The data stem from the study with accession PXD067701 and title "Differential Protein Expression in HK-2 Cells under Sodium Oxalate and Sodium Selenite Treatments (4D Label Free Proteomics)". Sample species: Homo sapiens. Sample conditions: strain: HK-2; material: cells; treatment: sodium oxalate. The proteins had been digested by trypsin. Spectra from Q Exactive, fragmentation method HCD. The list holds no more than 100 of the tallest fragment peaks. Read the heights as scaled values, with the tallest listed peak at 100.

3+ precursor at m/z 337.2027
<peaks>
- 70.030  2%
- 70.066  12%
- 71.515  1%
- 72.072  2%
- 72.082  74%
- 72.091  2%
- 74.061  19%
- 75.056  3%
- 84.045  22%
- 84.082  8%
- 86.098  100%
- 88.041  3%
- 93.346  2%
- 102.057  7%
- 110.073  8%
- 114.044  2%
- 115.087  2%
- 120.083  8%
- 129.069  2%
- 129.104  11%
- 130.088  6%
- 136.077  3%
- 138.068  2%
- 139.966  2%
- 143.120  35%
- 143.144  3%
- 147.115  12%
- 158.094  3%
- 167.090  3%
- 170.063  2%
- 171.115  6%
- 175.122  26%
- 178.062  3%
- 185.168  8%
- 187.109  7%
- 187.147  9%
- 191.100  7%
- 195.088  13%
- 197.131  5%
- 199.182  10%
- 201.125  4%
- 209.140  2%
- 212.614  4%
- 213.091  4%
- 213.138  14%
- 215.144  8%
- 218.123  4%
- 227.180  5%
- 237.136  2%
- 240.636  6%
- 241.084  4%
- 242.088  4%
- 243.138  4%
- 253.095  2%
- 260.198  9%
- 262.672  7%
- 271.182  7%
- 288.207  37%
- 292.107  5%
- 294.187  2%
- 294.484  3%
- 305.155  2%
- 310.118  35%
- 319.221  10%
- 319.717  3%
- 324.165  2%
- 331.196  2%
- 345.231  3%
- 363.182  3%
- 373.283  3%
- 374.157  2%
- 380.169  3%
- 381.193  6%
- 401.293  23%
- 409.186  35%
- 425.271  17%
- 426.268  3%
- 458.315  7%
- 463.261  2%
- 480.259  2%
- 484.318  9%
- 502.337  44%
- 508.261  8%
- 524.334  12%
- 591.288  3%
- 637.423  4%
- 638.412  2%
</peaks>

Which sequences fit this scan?
GHDVVTLLR (99%)

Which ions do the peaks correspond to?
y1 (175.122); y2 (288.207); y3 (401.293); y4 (502.337); b2 (195.088); b3 (310.118); b4 (409.186); b5 (508.261); b6²⁺ (305.155); y1-NH3 (158.094); y2-NH3 (271.182); y4-H2O (484.318); b3-H2O (292.107); b6-H2O (591.288); a2 (167.090); a4 (381.193); a5 (480.259); parent-H2O³⁺ (331.196); int LL-CO (199.182); int VT (201.125); int LL (227.180); int HD (253.095); immonium V (72.082); immonium T (74.061); immonium L/I (86.098); immonium D (88.041); immonium H (110.073)